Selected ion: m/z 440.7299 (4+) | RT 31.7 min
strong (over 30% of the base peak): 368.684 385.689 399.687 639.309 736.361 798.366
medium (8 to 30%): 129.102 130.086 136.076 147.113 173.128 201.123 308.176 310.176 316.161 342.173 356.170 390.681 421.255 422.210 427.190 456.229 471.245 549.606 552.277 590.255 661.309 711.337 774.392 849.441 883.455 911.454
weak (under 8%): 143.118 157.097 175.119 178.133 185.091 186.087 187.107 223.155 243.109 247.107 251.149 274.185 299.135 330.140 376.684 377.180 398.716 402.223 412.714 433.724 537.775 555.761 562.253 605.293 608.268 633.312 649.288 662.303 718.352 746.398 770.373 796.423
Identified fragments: 129.102 -> y1-18 | 130.086 -> y1-17 | 136.076 -> imm. Y | 147.113 -> y1 | 157.097 -> int PS-28 | 173.128 -> a2 | 185.091 -> int PS | 186.087 -> int GQ | 201.123 -> b2 | 223.155 -> int HL-28 | 243.109 -> int GGQ | 251.149 -> int HL | 299.135 -> int PSGG | 310.176 -> y2 | 330.140 -> int SGGQ | 368.684 -> y7(2+) | 421.255 -> int AVHL | 427.190 -> int PSGGQ | 456.229 -> b8(2+) | 549.606 -> y15(3+) | 552.277 -> y5 | 590.255 -> int PSGGQY | 639.309 -> y6 | 718.352 -> y7-18 | 736.361 -> y7 | 746.398 -> a7 | 774.392 -> b7 | 849.441 -> y8 | 883.455 -> a8 | 911.454 -> b8
Putative peptide: LSSC(+57.02)RAVHLPSGGQYK
Probability correct: 99%
Modifications: carbamidomethylation on C4; Formula: C75H122N24O23S; Calculated mass: 1758.8835 Da; Mass error: +3.9 ppm; Share of listed intensity explained: 54%; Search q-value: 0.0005; Protein: Gamma-crystallin S (CRYGS, P22914); Position in protein: 80-95; Protein's organism: Homo sapiens; Measured neutral mass: 1758.890 Da; Order taken from the database: S3-V7, G12-Q14

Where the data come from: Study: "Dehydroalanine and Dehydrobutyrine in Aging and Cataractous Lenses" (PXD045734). Material from Homo sapiens was analysed. The sample: material: lens fiber cells; extract: urea-insoluble fraction; lens region: inner nucleus. Enzyme used for proteolysis: trypsin. For these measurements the instrument was Q Exactive and fragmentation was done by HCD.